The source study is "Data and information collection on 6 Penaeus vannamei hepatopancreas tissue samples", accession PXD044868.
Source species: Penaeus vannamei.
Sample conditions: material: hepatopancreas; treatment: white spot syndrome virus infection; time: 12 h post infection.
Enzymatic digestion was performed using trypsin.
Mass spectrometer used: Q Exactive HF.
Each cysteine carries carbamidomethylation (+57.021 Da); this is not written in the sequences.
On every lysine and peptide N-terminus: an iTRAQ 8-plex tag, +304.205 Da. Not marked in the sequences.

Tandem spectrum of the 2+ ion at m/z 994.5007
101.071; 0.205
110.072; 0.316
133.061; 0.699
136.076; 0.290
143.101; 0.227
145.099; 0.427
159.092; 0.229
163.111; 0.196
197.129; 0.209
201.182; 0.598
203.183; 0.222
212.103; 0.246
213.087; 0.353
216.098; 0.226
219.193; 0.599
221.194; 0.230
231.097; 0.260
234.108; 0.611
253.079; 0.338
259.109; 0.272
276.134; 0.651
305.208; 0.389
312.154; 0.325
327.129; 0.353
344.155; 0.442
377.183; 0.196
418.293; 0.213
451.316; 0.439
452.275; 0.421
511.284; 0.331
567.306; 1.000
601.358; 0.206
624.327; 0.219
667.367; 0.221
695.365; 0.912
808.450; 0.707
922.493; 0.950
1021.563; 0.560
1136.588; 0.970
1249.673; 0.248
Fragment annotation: imm(Q) 101.071; y1 133.061; int TE-H2O 213.087; y2-H2O 216.098; int TE 231.097; y2 234.108; int FQ 276.134; y3-H2O 344.155; int FQT 377.183; b2 567.306; b3 624.327; a4 667.367; b4 695.365; b5 808.450; b6 922.493; b7 1021.563; b8 1136.588; b9 1249.673
Putative IDs:
1) FDGALNVDLTEFQTN	99%
Mods: only the fixed ones | Calculated mass: 1986.9841 Da | Explained intensity: 57% | Backbone bonds with an ion: 10 of 14 | Observed mass: 1986.987 Da | Specificity: one end was not made by the enzyme | Residues the ladder does not order: F1-D2, T10-Q13